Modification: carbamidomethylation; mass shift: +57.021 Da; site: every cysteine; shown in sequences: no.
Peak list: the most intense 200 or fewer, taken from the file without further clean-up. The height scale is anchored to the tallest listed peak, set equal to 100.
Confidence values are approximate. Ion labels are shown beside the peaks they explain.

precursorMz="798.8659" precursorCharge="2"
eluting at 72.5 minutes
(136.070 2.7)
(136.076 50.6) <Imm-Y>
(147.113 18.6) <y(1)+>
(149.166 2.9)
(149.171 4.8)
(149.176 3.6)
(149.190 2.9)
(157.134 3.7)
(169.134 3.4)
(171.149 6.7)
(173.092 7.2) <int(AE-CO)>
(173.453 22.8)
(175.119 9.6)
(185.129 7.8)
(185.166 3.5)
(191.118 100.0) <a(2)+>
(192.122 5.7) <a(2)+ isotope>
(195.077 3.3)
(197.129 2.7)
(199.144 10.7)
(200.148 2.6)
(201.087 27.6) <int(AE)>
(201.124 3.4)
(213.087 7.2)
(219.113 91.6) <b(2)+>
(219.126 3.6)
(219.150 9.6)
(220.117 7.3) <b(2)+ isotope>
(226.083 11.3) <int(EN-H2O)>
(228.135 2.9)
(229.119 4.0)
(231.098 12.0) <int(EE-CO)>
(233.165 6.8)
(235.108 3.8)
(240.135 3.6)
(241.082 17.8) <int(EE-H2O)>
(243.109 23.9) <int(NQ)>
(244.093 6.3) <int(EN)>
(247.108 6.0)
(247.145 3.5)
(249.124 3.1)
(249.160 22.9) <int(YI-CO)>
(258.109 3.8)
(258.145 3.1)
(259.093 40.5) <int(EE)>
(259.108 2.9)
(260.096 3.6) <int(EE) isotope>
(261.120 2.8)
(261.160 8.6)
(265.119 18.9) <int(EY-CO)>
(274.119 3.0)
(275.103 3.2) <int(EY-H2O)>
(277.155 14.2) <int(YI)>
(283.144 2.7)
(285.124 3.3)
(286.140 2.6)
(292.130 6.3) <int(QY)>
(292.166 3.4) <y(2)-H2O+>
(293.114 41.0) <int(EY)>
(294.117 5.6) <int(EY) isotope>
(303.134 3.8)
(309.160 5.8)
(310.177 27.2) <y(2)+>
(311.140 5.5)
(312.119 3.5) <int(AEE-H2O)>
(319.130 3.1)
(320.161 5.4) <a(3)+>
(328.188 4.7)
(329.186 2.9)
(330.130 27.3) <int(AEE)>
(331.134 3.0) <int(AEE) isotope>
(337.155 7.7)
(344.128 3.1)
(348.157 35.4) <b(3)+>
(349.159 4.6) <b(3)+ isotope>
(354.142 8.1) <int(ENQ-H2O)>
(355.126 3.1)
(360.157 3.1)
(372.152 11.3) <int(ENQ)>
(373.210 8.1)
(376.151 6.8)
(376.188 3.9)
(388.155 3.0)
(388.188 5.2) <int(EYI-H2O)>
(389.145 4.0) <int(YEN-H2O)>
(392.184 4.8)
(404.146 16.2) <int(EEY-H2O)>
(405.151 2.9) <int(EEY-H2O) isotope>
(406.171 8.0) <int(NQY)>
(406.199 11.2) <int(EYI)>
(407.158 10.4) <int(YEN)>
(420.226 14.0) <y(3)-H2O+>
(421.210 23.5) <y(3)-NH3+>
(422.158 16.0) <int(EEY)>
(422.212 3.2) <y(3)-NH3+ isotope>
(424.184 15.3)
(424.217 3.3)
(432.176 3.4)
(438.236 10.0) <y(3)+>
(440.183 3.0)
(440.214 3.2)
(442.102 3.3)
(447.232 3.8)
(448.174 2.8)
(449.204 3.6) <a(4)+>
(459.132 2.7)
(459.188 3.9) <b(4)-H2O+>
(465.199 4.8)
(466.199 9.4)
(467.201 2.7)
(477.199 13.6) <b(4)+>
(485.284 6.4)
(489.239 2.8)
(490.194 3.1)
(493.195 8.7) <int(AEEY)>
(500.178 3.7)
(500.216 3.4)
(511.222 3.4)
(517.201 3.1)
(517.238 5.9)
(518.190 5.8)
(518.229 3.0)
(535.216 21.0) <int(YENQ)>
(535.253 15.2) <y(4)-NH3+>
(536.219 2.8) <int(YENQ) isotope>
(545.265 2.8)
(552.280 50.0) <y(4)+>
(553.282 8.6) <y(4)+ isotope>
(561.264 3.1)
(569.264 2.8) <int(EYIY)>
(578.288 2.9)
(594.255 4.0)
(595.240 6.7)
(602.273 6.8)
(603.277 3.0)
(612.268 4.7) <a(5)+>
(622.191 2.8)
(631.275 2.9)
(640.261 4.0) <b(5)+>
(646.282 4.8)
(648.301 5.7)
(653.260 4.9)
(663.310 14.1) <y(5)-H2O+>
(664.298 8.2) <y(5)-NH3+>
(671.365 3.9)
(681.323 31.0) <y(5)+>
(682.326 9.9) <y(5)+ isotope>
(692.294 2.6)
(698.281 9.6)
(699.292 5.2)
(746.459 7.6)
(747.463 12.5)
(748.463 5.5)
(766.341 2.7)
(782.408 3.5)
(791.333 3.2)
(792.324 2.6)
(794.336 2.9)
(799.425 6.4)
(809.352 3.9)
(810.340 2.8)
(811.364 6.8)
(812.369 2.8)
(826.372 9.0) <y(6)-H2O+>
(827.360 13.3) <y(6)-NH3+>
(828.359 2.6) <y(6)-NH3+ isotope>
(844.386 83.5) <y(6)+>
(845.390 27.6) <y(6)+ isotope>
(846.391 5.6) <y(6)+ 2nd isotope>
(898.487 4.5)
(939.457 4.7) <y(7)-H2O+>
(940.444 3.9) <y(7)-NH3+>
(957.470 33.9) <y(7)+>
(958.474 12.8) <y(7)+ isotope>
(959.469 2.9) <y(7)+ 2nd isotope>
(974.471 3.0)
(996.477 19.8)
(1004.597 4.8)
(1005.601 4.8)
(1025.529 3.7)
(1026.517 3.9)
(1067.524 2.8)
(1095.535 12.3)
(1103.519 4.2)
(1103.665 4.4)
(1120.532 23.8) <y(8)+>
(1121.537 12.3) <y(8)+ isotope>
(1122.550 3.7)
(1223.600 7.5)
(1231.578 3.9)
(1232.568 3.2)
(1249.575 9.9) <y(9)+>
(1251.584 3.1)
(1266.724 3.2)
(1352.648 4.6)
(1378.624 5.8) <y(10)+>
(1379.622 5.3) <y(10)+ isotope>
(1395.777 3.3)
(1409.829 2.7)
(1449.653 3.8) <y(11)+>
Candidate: FAEEYIYENQYK - secure
Modified residues: none
Formula: C75H101N15O24
Precursor error: +1.8 ppm
Backbone bonds with an ion: 11 of 11
From protein: Bifunctional adenosylcobalamin biosynthesis protein CobU (HMPREF0397_1589, D5REF4)
Residues: 18-29
Neutral mass: 1595.717 Da
Order taken from the database: none

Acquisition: The origin of the sample is Fusobacterium nucleatum subsp. nucleatum ATCC 23726. Gel band excision with in-gel trypsin digestion, or reduction/alkylation, acetone precipitation, Lys-C/trypsin digestion of total protein; nanoLC-MS/MS on Orbitrap Fusion ETD with EASY-nLC 1000; MaxQuant label-free quantification. The sample: strain: ATCC 23726; material: cells; genome: NZ_CP028109.1. Digestion: trypsin. Fragmentation by HCD; spectra measured on Orbitrap Fusion.